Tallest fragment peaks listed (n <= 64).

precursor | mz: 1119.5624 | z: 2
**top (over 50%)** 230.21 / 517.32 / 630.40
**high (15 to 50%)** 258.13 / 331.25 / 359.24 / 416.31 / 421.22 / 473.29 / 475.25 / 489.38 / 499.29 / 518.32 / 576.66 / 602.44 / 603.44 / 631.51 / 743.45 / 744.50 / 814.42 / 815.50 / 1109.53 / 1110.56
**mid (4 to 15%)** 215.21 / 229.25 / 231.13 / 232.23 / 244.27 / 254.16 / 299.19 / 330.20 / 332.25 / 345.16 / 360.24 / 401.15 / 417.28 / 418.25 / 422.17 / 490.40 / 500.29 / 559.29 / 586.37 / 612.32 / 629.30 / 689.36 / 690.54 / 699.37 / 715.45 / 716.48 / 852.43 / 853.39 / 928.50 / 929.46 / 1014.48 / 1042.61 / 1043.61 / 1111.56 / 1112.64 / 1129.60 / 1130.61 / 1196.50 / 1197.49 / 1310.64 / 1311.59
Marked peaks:
| m/z | ion |
|---|---|
| 215.21 | y2-NH3 |
| 232.23 | y2 |
| 331.25 | a1 |
| 359.24 | b1 |
| 360.24 | b1 M+1 |
| 401.15 | y3-NH3 |
| 416.31 | b2 |
| 417.28 | b2 M+1 |
| 418.25 | y3 |
| 475.25 | y4 |
| 489.38 | a3 |
| 499.29 | b3-H2O |
| 517.32 | b3 |
| 518.32 | b3 M+1 |
| 559.29 | y5-NH3 |
| 602.44 | a4 |
| 612.32 | b4-H2O |
| 630.40 | b4 |
| 631.51 | b4 M+1 |
| 689.36 | y6 |
| 715.45 | a5 |
| 743.45 | b5 |
| 814.42 | b6 |
| 852.43 | y7 |
| 853.39 | y7 M+1 |
| 928.50 | b7 |
| 1014.48 | a8 |
| 1042.61 | b8 |
| 1043.61 | b8 M+1 |
| 1109.53 | y9 |
| 1110.56 | p-H2O²⁺ |
| 1129.60 | b9 |
| 1130.61 | b9 M+1 |
| 1196.50 | y10 |
| 1310.64 | y11 |
Suggested sequence: [+229.1629]-EGTILANNSPC[+57.0215]YITGWGR - 99%
Mods: a TMT 6/10/11-plex tag on the N-terminus and carbamidomethylation on C11
Formula: C95[13C]4H153N26[15N]O30S
Theoretical neutral mass: 2237.1102 Da
Precursor error: +0.0 ppm
Backbone bonds with an ion: 14 of 17
Source protein: Chymotrypsin-like elastase family member 1 (Cela1, Q91X79)
Location: 143-160
Taxon: Mus musculus
Residues whose order the peaks leave open: P10-C11, I13-T14, G17-R18

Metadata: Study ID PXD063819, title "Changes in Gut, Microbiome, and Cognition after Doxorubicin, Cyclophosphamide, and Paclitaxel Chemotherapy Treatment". The specimen is from Mus musculus. The proteins were cleaved with trypsin. Note that the instrument was Orbitrap Eclipse. Low-resolution MS/MS; allow 0.5 m/z on fragment masses.